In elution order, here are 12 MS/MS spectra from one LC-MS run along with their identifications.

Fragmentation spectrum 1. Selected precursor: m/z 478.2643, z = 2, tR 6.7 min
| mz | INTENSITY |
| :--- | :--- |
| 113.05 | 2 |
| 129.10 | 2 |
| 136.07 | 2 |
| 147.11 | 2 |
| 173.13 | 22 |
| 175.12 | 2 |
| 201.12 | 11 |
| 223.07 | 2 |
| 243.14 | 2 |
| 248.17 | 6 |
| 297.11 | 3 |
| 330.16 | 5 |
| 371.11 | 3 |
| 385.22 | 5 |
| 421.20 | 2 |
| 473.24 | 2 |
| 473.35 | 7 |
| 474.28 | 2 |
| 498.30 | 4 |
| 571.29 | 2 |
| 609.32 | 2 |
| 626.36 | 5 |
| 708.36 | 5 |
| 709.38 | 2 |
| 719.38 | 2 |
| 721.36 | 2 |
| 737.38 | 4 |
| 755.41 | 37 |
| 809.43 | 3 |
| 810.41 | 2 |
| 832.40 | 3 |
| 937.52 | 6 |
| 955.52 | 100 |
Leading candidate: SLEQLHTK (99%)
Modifications: none
Theoretical neutral mass: 954.5134 Da
Matched intensity: 82%
Cleavages seen: 6 of 7
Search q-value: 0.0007
Ions assigned:
147.11 y1 +K
248.17 y2 +T
385.22 y3 +H
498.30 y4 +L
626.36 y5 +Q
755.41 y6 +E
201.12 b2 +SL
330.16 b3 +E
708.36 b6 +QLH
809.43 b7 +T
129.10 y1-18
737.38 y6-18
173.13 a2
955.52 precursor

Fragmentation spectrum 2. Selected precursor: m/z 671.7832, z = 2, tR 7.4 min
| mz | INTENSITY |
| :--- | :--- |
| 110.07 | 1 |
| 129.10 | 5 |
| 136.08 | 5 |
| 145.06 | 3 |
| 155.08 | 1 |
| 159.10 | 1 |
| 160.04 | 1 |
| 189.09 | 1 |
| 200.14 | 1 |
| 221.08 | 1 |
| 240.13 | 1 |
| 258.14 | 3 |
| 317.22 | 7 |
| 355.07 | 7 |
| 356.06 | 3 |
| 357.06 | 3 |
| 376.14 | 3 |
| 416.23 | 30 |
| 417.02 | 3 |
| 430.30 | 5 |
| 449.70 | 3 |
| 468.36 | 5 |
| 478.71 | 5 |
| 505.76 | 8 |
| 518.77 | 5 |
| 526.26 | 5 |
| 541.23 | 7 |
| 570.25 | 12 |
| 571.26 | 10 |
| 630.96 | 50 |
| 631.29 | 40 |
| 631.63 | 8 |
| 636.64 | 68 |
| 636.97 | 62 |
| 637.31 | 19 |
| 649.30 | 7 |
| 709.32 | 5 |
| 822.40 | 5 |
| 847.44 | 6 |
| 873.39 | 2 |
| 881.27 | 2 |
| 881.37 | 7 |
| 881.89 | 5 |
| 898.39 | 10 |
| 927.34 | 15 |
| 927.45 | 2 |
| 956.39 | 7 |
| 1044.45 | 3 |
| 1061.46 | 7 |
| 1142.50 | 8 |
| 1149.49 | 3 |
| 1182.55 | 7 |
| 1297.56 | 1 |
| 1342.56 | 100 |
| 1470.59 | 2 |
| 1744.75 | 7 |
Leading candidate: AEWGC[Carbamidomethyl]HADPSGR (90%)
Modifications: carbamidomethylation on C5
Theoretical neutral mass: 1341.5520 Da
Matched intensity: 28%
Cleavages seen: 3 of 11
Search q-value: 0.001
Ions assigned:
416.23 y4
956.39 y9
1142.50 y10 +W
927.34 b8
881.37 y8-18
1342.56 precursor

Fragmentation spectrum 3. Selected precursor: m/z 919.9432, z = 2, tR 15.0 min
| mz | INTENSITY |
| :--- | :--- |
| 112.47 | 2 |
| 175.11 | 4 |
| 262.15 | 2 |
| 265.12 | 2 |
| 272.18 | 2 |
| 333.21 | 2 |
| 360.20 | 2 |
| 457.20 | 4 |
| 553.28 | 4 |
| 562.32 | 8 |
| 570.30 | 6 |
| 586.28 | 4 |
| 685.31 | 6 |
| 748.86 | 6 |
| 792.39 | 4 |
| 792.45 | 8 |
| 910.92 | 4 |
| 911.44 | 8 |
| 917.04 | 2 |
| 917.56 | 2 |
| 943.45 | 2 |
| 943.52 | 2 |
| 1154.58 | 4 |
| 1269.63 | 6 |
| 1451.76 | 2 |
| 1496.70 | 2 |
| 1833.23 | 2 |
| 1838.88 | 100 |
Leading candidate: NLDNLDSFKDDHIHR (90%)
Modifications: none
Theoretical neutral mass: 1837.8707 Da
Matched intensity: 76%
Cleavages seen: 6 of 14
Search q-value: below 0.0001
Ions assigned:
562.32 y4
792.39 y6 +DD
1154.58 y9 +SFK
1496.70 y12 +NLD
748.86 y12(2+)
457.20 b4
570.30 b5 +L
685.31 b6 +D
910.92 precursor-18(2+)
911.44 precursor-17(2+)
1838.88 precursor

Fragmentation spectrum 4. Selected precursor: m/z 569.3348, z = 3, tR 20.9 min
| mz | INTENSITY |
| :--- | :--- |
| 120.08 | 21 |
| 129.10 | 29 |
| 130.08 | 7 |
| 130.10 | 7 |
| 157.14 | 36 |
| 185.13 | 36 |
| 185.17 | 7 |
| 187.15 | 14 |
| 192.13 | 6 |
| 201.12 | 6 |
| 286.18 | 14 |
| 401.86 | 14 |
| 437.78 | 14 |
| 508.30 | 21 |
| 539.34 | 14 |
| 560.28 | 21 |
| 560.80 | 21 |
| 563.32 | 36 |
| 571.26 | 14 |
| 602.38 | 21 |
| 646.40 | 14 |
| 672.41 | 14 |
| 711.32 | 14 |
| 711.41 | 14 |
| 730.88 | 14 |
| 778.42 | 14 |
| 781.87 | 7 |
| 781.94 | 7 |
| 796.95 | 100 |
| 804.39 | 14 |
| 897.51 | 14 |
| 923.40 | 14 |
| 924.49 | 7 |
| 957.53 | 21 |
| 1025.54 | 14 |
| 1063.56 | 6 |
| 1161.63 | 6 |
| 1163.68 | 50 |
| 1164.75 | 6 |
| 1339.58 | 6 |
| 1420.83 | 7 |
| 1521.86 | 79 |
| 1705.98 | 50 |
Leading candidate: IATEKPGIFFEVVKK (99%)
Modifications: none
Theoretical neutral mass: 1704.9814 Da
Matched intensity: 61%
Cleavages seen: 7 of 14
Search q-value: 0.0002
Ions assigned:
602.38 y5
1163.68 y10
646.40 y11(2+) +K
1420.83 y12 +E
1521.86 y13 +T
796.95 y14(2+) +A
185.13 b2 +IA
286.18 b3 +T
957.53 b9
129.10 y1-18
157.14 a2
563.32 precursor-18(3+)
1705.98 precursor
120.08 imm(F)
130.10 y1-18 M+1

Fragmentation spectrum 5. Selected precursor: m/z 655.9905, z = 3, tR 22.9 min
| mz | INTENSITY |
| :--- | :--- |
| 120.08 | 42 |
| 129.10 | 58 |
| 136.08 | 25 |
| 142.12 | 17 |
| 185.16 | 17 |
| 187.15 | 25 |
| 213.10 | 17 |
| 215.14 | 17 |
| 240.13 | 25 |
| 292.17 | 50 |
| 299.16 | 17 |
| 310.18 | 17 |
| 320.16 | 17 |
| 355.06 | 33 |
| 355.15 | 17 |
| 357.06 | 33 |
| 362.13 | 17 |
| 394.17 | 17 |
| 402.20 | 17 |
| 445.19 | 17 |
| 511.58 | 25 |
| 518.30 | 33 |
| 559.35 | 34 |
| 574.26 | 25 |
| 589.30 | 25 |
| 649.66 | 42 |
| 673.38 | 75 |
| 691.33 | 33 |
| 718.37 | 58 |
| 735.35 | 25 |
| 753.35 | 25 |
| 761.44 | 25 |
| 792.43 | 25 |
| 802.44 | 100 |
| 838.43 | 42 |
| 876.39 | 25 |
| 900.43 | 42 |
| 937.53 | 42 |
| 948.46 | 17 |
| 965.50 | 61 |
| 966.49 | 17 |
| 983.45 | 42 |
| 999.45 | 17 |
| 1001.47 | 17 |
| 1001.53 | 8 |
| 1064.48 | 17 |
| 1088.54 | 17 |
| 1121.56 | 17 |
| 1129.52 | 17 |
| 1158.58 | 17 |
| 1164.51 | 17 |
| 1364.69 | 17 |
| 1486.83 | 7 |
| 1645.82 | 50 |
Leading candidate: DNALHTTFTYENAIVEK (90%)
Modifications: none
Theoretical neutral mass: 1964.9480 Da
Matched intensity: 37%
Cleavages seen: 6 of 16
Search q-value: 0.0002
Ions assigned:
559.35 y5
673.38 y6 +N
802.44 y7 +E
965.50 y8 +Y
753.35 b7
900.43 b8 +F
1001.47 b9 +T
1164.51 b10 +Y
129.10 y1-18
948.46 y8-17
735.35 b7-18
983.45 b9-18
574.26 b10-17(2+)
120.08 imm(F)

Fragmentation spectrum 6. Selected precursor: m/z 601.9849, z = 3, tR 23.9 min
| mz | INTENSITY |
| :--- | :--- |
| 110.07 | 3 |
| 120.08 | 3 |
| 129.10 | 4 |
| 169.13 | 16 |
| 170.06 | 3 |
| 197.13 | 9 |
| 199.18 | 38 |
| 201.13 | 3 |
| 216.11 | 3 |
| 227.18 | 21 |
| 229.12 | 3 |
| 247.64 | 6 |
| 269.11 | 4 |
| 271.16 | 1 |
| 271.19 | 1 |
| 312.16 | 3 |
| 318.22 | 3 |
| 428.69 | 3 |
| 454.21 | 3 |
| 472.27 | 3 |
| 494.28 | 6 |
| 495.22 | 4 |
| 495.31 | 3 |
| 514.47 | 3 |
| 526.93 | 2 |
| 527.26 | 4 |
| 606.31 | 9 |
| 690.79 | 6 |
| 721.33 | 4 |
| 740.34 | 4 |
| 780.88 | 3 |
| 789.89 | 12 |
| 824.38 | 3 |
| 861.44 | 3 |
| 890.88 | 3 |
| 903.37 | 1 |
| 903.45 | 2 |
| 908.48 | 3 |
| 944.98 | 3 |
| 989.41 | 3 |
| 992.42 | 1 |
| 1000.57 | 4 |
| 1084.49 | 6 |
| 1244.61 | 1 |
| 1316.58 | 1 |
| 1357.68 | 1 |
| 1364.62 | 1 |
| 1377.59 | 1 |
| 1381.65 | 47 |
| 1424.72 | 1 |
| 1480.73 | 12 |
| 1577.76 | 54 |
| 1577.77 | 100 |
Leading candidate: LLPVSEQEWIDYRR (90%)
Modifications: none
Theoretical neutral mass: 1802.9315 Da
Matched intensity: 59%
Cleavages seen: 5 of 13
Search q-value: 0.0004
Ions assigned:
494.28 y3 +YRR
247.64 y3(2+)
908.48 y6 +WID
1381.65 y10
1480.73 y11 +V
1577.77 y12 +P
227.18 b2 +LL
1364.62 y10-17
780.88 y12-17(2+)
199.18 a2
169.13 internal PV-28
197.13 internal PV
229.12 internal ID

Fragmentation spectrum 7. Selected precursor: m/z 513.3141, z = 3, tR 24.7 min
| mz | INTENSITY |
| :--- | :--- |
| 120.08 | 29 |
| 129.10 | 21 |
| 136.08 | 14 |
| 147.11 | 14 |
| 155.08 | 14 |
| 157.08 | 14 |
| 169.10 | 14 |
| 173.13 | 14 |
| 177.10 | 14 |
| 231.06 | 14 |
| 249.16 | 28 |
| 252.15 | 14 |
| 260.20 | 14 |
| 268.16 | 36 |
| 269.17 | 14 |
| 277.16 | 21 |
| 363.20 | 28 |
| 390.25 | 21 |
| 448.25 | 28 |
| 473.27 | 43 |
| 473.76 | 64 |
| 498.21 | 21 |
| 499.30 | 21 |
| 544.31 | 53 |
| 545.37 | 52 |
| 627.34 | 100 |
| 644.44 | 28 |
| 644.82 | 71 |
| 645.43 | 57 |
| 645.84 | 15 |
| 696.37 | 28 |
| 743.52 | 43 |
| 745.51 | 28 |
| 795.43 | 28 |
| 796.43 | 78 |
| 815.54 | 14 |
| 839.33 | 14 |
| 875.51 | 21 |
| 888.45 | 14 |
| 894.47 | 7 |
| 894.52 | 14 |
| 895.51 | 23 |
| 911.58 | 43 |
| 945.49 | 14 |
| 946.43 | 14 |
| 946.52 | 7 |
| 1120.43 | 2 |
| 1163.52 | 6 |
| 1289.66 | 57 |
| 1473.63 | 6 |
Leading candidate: LRDLEPAVVTIIAK (90%)
Modifications: none
Theoretical neutral mass: 1536.9239 Da
Matched intensity: 24%
Cleavages seen: 5 of 13
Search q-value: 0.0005
Ions assigned:
147.11 y1 +K
545.37 y5
644.44 y6 +V
743.52 y7 +V
911.58 y9 +PA
627.34 b5
795.43 b7 +PA
894.52 b8 +V

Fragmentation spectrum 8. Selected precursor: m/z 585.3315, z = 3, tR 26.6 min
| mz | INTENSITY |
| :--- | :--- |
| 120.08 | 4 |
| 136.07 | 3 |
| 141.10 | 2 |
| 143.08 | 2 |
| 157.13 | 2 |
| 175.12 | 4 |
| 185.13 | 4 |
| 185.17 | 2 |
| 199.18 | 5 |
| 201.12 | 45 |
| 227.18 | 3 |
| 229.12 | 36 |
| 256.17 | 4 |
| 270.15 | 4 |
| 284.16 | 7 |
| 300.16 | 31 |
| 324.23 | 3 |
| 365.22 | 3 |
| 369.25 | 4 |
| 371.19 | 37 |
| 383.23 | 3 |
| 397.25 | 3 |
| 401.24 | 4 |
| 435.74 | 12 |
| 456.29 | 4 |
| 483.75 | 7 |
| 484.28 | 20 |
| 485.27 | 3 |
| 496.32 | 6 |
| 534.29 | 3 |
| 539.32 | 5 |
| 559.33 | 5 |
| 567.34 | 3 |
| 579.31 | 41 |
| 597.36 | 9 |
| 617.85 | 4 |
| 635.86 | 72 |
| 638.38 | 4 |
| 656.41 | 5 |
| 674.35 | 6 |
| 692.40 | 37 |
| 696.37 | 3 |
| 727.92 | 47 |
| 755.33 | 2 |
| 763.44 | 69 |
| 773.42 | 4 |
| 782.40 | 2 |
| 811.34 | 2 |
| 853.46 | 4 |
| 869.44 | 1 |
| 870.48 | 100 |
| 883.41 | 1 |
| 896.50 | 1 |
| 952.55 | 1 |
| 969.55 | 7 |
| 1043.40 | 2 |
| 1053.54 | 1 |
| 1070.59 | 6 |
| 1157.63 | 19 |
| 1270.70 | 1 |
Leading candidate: DLAAIISTVPVDQQKR (99%)
Modifications: none
Theoretical neutral mass: 1752.9734 Da
Matched intensity: 88%
Cleavages seen: 12 of 15
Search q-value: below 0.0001
Ions assigned:
175.12 y1 +R
559.33 y4 +QQK
674.35 y5 +D
773.42 y6 +V
870.48 y7 +P
435.74 y7(2+)
969.55 y8 +V
485.27 y8(2+)
1070.59 y9 +T
1157.63 y10 +S
579.31 y10(2+)
1270.70 y11 +I
635.86 y11(2+)
692.40 y12(2+) +I
727.92 y13(2+) +A
763.44 y14(2+) +A
229.12 b2 +DL
300.16 b3 +A
371.19 b4 +A
484.28 b5 +I
597.36 b6 +I
853.46 y7-17
201.12 a2
143.08 internal AA
157.13 internal LA-28
185.13 internal LA
199.18 internal II-28
227.18 internal II
256.17 internal LAA
369.25 internal LAAI
397.25 internal TVPV
401.24 internal ISTV
696.37 internal PVDQQK

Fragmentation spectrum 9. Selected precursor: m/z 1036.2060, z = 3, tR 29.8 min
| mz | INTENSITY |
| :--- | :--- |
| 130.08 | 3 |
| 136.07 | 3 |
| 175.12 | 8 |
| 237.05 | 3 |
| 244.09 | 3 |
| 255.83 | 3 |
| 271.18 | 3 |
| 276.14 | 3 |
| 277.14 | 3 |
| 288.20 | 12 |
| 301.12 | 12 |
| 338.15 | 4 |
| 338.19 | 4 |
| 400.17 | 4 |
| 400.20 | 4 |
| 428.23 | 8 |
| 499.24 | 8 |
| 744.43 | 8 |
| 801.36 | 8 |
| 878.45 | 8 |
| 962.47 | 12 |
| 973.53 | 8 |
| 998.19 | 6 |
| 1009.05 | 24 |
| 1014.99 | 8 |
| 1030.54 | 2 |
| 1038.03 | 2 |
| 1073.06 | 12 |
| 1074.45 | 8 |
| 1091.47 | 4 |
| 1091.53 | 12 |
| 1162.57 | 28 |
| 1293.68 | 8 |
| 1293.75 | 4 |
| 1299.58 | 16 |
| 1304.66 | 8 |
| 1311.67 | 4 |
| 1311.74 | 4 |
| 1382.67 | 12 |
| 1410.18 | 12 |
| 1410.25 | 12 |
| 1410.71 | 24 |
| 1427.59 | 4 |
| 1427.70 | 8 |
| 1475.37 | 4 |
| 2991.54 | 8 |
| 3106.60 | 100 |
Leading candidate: DGGAVVPLRVDTIVISSQHAEEISTEDLR (90%)
Modifications: none
Theoretical neutral mass: 3105.5942 Da
Matched intensity: 52%
Cleavages seen: 9 of 28
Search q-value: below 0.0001
Ions assigned:
288.20 y2 +LR
962.47 y8
1091.53 y9 +E
1162.57 y10 +A
1427.70 y12 +QH
801.36 y14(2+) +SS
1304.66 y23(2+)
2991.54 y28
301.12 b4
499.24 b6 +VV
1073.06 b21(2+)
271.18 y2-17
744.43 b15-18(2+)
1030.54 precursor-17(3+)
3106.60 precursor
338.15 internal HAE

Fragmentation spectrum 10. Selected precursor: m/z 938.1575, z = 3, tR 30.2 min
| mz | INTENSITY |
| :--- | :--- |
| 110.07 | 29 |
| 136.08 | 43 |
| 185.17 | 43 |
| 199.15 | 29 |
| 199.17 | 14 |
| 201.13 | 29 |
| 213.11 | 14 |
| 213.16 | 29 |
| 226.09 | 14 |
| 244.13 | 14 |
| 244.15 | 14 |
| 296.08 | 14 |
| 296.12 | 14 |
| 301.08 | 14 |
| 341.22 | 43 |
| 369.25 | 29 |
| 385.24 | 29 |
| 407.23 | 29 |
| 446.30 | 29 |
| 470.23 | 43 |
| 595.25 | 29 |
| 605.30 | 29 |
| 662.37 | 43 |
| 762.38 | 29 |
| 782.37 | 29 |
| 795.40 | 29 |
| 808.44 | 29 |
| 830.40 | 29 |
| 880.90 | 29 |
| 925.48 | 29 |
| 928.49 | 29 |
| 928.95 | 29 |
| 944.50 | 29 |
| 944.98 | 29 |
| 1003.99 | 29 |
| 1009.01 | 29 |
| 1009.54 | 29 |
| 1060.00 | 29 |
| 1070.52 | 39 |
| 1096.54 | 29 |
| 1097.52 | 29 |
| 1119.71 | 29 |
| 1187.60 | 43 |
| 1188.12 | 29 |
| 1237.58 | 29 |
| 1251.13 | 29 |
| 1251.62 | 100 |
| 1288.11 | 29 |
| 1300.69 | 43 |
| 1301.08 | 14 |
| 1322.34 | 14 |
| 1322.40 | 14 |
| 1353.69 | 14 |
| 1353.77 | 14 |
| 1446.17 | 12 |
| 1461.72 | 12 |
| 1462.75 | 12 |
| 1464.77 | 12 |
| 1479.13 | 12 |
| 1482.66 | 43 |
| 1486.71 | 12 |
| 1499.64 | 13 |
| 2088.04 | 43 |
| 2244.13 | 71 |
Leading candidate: VLVGAEGVAESGGIINHIGSYQIGC[Carbamidomethyl]LAK (90%)
Modifications: carbamidomethylation on C25
Theoretical neutral mass: 2811.4589 Da
Matched intensity: 27%
Cleavages seen: 8 of 27
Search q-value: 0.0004
Ions assigned:
1096.54 y10
944.50 y18(2+)
1009.01 y19(2+) +E
2088.04 y20 +A
2244.13 y22 +GV
1251.13 y25(2+) +GAE
213.16 b2 +VL
369.25 b4 +VG
925.48 b10
201.13 y2-17
1003.99 b21-17(2+)
185.17 a2
110.07 imm(H)
136.08 imm(Y)

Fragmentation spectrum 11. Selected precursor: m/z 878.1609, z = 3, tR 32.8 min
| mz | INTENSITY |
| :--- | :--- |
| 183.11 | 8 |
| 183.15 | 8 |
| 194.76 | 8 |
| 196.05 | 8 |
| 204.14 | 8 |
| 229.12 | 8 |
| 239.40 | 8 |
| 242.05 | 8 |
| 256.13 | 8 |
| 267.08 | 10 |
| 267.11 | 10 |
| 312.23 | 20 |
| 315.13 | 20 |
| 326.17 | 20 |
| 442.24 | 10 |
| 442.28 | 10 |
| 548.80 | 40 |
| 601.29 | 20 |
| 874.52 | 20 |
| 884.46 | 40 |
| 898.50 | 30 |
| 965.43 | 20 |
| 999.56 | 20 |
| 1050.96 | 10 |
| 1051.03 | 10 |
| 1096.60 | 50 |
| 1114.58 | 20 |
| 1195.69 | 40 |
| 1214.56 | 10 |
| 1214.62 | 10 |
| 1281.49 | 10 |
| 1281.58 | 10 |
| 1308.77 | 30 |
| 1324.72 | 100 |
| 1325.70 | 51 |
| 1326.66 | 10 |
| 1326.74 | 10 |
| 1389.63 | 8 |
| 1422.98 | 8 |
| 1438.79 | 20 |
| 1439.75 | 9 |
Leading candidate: SRAGNIGVEIVVLPLDTPQGLDQLK (90%)
Modifications: none
Theoretical neutral mass: 2631.4596 Da
Matched intensity: 50%
Cleavages seen: 7 of 24
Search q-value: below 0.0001
Ions assigned:
898.50 y8
999.56 y9 +T
1114.58 y10 +D
1324.72 y12 +PL
884.46 b9
1096.60 b11 +IV
548.80 b11(2+)
1195.69 b12 +V
1308.77 b13 +L
312.23 internal IVV

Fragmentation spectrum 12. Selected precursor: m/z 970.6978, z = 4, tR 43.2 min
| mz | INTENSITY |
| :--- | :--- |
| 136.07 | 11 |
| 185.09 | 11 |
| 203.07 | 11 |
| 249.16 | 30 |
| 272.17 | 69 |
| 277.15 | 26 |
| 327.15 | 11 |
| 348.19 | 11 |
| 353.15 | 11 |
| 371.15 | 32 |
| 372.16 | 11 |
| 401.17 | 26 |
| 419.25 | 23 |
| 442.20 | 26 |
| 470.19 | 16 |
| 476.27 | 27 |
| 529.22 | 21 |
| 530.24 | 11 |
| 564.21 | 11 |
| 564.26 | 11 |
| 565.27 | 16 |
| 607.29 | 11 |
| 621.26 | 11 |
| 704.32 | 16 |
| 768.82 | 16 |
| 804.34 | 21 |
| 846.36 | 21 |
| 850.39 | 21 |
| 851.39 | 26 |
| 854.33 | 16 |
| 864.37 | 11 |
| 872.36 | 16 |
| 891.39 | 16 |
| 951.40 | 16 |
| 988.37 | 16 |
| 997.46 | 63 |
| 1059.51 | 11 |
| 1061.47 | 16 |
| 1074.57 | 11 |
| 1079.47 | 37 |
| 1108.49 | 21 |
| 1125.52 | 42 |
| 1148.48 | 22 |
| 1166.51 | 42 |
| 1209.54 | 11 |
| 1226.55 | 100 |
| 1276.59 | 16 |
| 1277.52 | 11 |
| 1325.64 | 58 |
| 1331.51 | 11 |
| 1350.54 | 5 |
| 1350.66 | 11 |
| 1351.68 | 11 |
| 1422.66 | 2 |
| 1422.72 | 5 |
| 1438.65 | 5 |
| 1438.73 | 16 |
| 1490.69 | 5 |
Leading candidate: IYASEGDGASGASPASDAALYGIDDSIVTQFENMGFPR (90%)
Modifications: none
Theoretical neutral mass: 3878.7581 Da
Matched intensity: 68%
Cleavages seen: 17 of 37
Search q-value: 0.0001
Ions assigned:
272.17 y2 +PR
419.25 y3 +F
476.27 y4 +G
607.29 y5 +M
850.39 y7 +EN
997.46 y8 +F
1125.52 y9 +Q
1226.55 y10 +T
1325.64 y11 +V
1438.73 y12 +I
277.15 b2 +IY
348.19 b3 +A
564.26 b5 +SE
864.37 b9
951.40 b10 +S
1079.47 b12 +GA
1166.51 b13 +S
704.32 y6-17
1108.49 y9-17
1209.54 y10-17
846.36 b9-18
1061.47 b12-18
1148.48 b13-18
249.16 a2
185.09 internal SP
203.07 internal SD
401.17 internal GIDD
442.20 internal PASDA
136.07 imm(Y)

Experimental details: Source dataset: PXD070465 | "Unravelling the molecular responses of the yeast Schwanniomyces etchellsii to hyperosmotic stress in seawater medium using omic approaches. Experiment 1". Proteins were proteolysed with trypsin. Measured on TripleTOF 6600+.